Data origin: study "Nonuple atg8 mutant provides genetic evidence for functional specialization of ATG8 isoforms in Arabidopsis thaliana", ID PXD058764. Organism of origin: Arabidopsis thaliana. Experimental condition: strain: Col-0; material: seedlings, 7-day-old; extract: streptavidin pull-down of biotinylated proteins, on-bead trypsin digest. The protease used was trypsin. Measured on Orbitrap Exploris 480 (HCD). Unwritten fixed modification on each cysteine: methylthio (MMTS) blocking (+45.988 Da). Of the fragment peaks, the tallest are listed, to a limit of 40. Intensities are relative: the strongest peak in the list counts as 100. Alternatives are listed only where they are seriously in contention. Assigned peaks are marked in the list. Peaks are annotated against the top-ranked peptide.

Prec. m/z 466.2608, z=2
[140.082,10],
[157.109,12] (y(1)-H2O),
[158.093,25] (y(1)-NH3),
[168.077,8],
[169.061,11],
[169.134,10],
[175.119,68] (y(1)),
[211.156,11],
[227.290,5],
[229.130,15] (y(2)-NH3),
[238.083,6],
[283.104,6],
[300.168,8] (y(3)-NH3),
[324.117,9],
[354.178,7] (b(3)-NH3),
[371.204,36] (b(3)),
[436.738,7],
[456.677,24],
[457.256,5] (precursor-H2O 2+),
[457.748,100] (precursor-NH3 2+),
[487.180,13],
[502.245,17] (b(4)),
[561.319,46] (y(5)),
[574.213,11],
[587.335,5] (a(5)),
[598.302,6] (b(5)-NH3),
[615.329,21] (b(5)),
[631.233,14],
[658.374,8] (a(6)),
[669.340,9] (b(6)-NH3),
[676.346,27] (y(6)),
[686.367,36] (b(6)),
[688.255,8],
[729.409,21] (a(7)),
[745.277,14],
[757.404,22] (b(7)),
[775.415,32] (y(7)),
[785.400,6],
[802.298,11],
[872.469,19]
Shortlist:
- RVDMIAAR (prob. 99%)
PTMs: none | Monoisotopic mass: 930.5069 Da | Error: +0.1 ppm | Explained intensity: 72% | Backbone bonds with an ion: 7 of 7 | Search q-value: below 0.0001 | Protein: Phragmoplastin DRP1C (DRP1C, Q8LF21) | Position in protein: 252-259 | Stretches of unproven order: none